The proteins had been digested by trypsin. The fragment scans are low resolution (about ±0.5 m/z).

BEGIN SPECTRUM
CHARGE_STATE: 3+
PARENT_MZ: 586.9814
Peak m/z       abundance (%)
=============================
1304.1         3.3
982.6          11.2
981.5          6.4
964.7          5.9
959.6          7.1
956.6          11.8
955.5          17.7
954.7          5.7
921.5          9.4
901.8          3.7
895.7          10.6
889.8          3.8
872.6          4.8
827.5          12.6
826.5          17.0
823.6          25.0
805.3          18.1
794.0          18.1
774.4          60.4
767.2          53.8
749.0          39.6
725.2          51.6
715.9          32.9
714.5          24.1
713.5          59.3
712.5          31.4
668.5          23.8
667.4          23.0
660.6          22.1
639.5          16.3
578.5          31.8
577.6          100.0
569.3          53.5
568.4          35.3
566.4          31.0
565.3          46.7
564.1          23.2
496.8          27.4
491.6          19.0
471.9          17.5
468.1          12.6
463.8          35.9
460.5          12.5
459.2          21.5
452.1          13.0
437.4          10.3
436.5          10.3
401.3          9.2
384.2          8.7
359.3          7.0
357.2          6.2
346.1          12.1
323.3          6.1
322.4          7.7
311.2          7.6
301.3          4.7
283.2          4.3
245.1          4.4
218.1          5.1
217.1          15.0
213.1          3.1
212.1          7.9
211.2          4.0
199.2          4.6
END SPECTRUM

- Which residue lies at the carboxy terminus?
  It is lysine (K).

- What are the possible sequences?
  MLAANYLSGAQNTLVGK(+8), probability 0.99

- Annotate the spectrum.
  y2 at 212.1 | a2 at 217.1 | b2 at 245.1 | y3 at 311.2 | y7^2 at 384.2 | b9-H2O^2 at 452.1 | y10^2 at 491.6 | b10^2 at 496.8 | y6 at 639.5 | b13^2 at 668.5 | b14-H2O^2 at 715.9 | b14^2 at 725.2 | y7 at 767.2 | b15^2 at 774.4 | b16-H2O^2 at 794.0 | y9 at 895.7 | b9 at 921.5 | y10 at 982.6